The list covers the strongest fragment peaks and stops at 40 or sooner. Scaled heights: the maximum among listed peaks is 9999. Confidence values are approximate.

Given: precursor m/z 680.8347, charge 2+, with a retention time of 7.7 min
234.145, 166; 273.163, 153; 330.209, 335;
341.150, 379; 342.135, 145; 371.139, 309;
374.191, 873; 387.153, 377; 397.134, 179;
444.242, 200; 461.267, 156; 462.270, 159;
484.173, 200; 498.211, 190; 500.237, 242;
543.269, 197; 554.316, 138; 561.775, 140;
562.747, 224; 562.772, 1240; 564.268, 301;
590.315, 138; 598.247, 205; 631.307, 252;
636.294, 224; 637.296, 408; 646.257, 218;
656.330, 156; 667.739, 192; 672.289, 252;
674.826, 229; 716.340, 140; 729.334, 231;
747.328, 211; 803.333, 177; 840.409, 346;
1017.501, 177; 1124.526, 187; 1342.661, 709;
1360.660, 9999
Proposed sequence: VHHFYSEQVSK
Certainty: near certain
Monoisotopic mass: 1359.6571 Da
Error: -1.7 ppm
Share of listed intensity explained: 67%
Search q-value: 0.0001
Protein's organism: Saccharomyces cerevisiae
Neutral mass: 1359.655 Da
Ions assigned: {"234.15": "y2", "374.19": "b3", "444.24": "y4-NH3", "461.27": "y4", "562.77": "y9 2+", "564.27": "b9 2+", "590.32": "y5", "631.31": "y10 2+", "840.41": "y7", "1124.53": "y9", "1360.66": "p"}

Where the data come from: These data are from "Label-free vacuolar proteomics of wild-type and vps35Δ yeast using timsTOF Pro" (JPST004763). Material from Saccharomyces cerevisiae was analysed. Sample details: strain: BY4741; material: isolated vacuoles; genotype: vps35 deletion; time: stationary phase. Protease for the digest: trypsin. MS instrument: timsTOF Pro.